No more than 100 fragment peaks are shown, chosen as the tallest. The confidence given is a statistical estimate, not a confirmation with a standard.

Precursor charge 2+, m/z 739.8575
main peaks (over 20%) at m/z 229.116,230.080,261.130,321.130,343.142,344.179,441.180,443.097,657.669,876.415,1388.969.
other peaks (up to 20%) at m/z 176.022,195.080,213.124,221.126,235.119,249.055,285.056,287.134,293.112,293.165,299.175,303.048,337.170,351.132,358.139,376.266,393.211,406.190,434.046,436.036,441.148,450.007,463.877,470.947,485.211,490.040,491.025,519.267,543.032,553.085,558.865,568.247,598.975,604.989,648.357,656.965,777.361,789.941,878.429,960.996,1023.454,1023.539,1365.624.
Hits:
* IDNLM(ox)VEELDGSK (highly likely, 90%)
PTMs: oxidation on M5; Error: +2.3 ppm; Share of listed intensity explained: 12%; Cleavages seen: 7 of 12; Protein's organism: Plasmodium falciparum; Order not shown by the fragments: N3-L4, D10-K13
Labelled peaks: {"b2": 229.116, "y4": 406.190, "y5": 519.267, "y7": 777.361, "y8": 876.415, "y9": 1023.454, "y12": 1365.624}

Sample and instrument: Species of origin: Plasmodium falciparum 3D7. Experimental condition: strain: 3D7. The sample was digested using trypsin. What were the spectra measured on? impact II.